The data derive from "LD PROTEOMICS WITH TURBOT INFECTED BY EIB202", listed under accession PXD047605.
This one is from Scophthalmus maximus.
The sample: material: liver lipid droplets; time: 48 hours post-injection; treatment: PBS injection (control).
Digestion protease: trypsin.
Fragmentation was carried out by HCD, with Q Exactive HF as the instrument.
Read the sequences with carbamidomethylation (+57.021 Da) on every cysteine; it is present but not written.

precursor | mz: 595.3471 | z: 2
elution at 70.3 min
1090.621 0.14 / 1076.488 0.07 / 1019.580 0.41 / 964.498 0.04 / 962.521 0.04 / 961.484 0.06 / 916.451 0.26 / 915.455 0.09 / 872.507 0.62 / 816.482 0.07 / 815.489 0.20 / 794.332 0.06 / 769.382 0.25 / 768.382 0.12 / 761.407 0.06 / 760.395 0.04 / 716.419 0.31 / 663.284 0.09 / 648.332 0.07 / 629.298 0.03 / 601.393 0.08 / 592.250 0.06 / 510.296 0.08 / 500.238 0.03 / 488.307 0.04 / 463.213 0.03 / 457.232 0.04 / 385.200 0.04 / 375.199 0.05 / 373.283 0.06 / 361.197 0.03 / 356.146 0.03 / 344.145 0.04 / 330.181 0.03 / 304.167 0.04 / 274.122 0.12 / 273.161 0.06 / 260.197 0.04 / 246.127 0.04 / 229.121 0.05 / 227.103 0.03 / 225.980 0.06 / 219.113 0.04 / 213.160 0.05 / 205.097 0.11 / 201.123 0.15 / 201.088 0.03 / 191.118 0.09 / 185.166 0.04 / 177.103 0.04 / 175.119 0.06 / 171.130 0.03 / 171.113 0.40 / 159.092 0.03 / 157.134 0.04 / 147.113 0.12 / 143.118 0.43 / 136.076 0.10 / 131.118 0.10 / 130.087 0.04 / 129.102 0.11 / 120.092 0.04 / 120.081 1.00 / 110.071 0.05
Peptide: VAFGVDLDLLK
Estimated confidence: almost certain, 99%
Chemical formula: C56H92N12O16 | Monoisotopic mass: 1188.6754 Da | Cleavages seen: 10 of 10 | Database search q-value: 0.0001 | Precursor neutral mass: 1188.680 Da | Order not shown by the fragments: none
Fragment matches:
1090.621 0.14 "y10" / 1076.488 0.07 "?" / 1019.580 0.41 "y9" / 964.498 0.04 "?" / 962.521 0.04 "?" / 961.484 0.06 "?" / 916.451 0.26 "?" / 915.455 0.09 "?" / 872.507 0.62 "y8" / 816.482 0.07 "?" / 815.489 0.20 "y7" / 794.332 0.06 "?" / 769.382 0.25 "?" / 768.382 0.12 "?" / 761.407 0.06 "?" / 760.395 0.04 "?" / 716.419 0.31 "y6" / 663.284 0.09 "?" / 648.332 0.07 "?" / 629.298 0.03 "?" / 601.393 0.08 "y5" / 592.250 0.06 "?" / 510.296 0.08 "y9^2+" / 500.238 0.03 "?" / 488.307 0.04 "y4" / 463.213 0.03 "?" / 457.232 0.04 "internal-DLDL" / 385.200 0.04 "?" / 375.199 0.05 "b4" / 373.283 0.06 "y3" / 361.197 0.03 "?" / 356.146 0.03 "?" / 344.145 0.04 "internal-DLD" / 330.181 0.03 "?" / 304.167 0.04 "internal-FGV" / 274.122 0.12 "?" / 273.161 0.06 "?" / 260.197 0.04 "y2" / 246.127 0.04 "?" / 229.121 0.05 "internal-DL" / 227.103 0.03 "?" / 225.980 0.06 "?" / 219.113 0.04 "internal-AF" / 213.160 0.05 "?" / 205.097 0.11 "internal-FG" / 201.123 0.15 "internal-DL-CO" / 201.088 0.03 "?" / 191.118 0.09 "internal-AF-CO" / 185.166 0.04 "?" / 177.103 0.04 "internal-FG-CO" / 175.119 0.06 "?" / 171.130 0.03 "?" / 171.113 0.40 "b2" / 159.092 0.03 "?" / 157.134 0.04 "?" / 147.113 0.12 "y1" / 143.118 0.43 "a2" / 136.076 0.10 "?" / 131.118 0.10 "?" / 130.087 0.04 "y1-NH3" / 129.102 0.11 "y1-H2O" / 120.092 0.04 "?" / 120.081 1.00 "immonium F" / 110.071 0.05 "?"